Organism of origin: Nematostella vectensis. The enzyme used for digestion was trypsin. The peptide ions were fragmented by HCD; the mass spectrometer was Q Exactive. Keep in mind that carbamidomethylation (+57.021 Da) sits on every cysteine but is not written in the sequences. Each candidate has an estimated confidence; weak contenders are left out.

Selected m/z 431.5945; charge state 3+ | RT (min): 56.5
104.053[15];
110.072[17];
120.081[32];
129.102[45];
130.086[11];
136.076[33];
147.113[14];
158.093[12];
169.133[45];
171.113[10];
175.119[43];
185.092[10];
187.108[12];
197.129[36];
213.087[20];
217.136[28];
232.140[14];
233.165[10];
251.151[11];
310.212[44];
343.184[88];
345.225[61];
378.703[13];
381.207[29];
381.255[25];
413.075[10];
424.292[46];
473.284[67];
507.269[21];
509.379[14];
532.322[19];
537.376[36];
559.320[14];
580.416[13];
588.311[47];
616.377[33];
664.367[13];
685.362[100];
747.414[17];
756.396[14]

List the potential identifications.
KVPVIAPDQGLR, confident, 99%

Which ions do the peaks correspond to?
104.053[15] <none>;
110.072[17] <none>;
120.081[32] <none>;
129.102[45] <none>;
130.086[11] <none>;
136.076[33] <none>;
147.113[14] <none>;
158.093[12] <y1-17>;
169.133[45] <int(VP-28)>;
171.113[10] <int(GL)>;
175.119[43] <y1>;
185.092[10] <int(PD-28)>;
187.108[12] <none>;
197.129[36] <int(VP)>;
213.087[20] <int(PD)>;
217.136[28] <none>;
232.140[14] <none>;
233.165[10] <none>;
251.151[11] <none>;
310.212[44] <int(PVI)>;
343.184[88] <y6^2>;
345.225[61] <y3>;
378.703[13] <y7^2>;
381.207[29] <none>;
381.255[25] <none>;
413.075[10] <none>;
424.292[46] <b4>;
473.284[67] <y4>;
507.269[21] <none>;
509.379[14] <a5>;
532.322[19] <none>;
537.376[36] <b5>;
559.320[14] <none>;
580.416[13] <none>;
588.311[47] <y5>;
616.377[33] <none>;
664.367[13] <none>;
685.362[100] <y6>;
747.414[17] <none>;
756.396[14] <y7>

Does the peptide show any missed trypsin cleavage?
1 (after K1).

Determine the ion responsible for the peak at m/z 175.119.
m/z 175.119: y1, the last residue (R), charge 1+.